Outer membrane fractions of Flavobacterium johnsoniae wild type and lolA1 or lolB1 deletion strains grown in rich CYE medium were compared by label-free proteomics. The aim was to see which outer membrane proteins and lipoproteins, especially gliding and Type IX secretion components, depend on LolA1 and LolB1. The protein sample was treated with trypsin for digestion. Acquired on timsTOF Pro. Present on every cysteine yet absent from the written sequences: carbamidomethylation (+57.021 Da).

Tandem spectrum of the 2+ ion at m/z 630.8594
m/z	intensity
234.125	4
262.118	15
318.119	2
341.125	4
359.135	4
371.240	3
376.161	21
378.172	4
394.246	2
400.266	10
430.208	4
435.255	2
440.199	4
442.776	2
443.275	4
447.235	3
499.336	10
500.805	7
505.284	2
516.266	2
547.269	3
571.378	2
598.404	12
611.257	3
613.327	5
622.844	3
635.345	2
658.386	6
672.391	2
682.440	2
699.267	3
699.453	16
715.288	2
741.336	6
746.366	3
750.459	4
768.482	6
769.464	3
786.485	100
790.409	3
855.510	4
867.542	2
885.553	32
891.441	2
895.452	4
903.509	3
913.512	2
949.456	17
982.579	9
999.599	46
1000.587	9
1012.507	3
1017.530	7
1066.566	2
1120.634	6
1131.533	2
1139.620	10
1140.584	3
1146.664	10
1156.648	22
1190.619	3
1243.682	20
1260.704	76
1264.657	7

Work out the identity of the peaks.
  234.13 a(2)
  262.12 b(2)
  359.14 b(3)-17
  376.16 b(3)
  400.27 y(3)
  443.28 y(8)^2
  499.34 y(4)
  598.40 y(5)
  699.45 y(6)
  768.48 y(7)-18
  769.46 y(7)-17
  786.49 y(7)
  867.54 y(8)-18
  885.55 y(8)
  982.58 y(9)-17
  999.60 y(9)
  1146.66 y(10)
  1260.70 parent

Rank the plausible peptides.
NFNVSTVVRPK
Probability correct: 99%

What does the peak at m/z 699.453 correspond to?
m/z 699.453 is y(6): the last 6 residues (TVVRPK), charge 1+.